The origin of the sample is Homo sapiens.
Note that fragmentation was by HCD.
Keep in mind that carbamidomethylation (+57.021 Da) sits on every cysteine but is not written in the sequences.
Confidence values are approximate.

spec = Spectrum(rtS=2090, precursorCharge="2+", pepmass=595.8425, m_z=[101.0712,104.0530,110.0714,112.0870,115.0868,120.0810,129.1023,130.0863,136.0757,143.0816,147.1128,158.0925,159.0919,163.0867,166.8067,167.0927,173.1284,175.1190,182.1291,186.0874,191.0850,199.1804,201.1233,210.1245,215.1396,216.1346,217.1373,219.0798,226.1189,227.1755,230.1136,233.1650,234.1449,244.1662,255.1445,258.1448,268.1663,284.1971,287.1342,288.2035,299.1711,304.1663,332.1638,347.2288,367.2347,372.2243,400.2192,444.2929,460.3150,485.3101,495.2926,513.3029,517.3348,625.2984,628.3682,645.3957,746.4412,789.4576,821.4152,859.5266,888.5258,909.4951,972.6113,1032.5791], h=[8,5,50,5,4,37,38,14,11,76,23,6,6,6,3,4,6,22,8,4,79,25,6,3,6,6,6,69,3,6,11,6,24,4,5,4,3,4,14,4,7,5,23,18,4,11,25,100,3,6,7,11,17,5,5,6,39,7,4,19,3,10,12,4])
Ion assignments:
147.11,y1 +K
234.14,y2 +S
347.23,y3 +I
460.32,y4 +L
517.33,y5 +G
645.40,y6 +Q
746.44,y7 +T
859.53,y8 +I
972.61,y9 +L
219.08,b2 +SM
332.16,b3 +L
129.10,y1-H2O
130.09,y1-NH3
216.13,y2-H2O
628.37,y6-NH3
191.09,a2
304.17,a3
284.20,GLI internal
287.13,TQG internal
299.17,QGL internal
400.22,ITQG internal
101.07,immonium Q
104.05,immonium M
Call: SMLITQGLISK
Estimated probability: 99%
PTMs: none
Chemical formula: C52H95N13O16S
Calculated mass: 1189.6740 Da
Precursor mass error: -3.0 ppm
Explained intensity: 47%
Cleavages seen: 9 of 10
Source protein: OCIA domain-containing protein 1 (OCIAD1, Q9NX40)
Protein positions: 54-64
Organism: Homo sapiens
Residues whose order the peaks leave open: S1-M2